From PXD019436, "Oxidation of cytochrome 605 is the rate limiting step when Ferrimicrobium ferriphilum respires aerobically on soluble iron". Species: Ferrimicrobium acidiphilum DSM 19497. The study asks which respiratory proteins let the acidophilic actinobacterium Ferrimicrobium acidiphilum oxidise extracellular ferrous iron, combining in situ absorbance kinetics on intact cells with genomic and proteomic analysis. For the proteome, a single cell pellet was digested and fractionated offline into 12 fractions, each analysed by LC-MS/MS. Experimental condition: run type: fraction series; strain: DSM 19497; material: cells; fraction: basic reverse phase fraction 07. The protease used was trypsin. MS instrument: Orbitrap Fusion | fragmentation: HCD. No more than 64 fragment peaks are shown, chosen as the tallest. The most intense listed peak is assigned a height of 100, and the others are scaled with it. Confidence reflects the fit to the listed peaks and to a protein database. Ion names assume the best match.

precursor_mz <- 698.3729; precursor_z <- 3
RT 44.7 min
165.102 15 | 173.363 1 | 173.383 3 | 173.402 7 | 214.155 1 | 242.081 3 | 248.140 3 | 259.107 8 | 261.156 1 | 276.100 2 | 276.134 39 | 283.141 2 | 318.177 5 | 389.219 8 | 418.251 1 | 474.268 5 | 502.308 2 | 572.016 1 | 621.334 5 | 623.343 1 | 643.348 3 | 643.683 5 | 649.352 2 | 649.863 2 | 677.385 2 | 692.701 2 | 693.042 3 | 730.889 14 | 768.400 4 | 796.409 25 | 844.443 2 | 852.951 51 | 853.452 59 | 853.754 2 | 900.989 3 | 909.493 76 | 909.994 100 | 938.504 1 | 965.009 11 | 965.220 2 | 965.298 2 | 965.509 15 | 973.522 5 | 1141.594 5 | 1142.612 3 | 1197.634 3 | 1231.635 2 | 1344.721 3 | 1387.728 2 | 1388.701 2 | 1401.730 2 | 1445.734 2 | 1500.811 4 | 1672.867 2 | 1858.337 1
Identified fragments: 261.16: y2 +NK | 318.18: y3 +G | 474.27: y5 +GV | 621.33: y6 +F | 768.40: y7 +F | 1141.59: y10 +PLY | 649.35: y11(2+) +R | 730.89: y12(2+) +Y | 852.95: y14(2+) +LM | 909.49: y15(2+) +I | 973.52: y16(2+) +Q | 276.13: b2 +FQ | 389.22: b3 +I | 502.31: b4 +L | 796.41: b6 +MY | 844.44: y14-17(2+) | 259.11: b2-17 | 248.14: a2 | 692.70: parent-17(3+) | 693.04: parent-17(3+)+i | 853.45: y14(2+)+i | 909.99: y15(2+)+i
Proposed peptide: FQILMYRPLYFFGVGNK (0.99)
PTMs: none | Elemental formula: C103H149N23O22S | Precursor error: +0.0 ppm | Intensity explained: 79% | Source protein: Periplasmic oligopeptide-binding protein (oppA, A0A0D8FXN5) | Location: 89-105 | Taxon: Ferrimicrobium acidiphilum | Observed mass: 2092.097 Da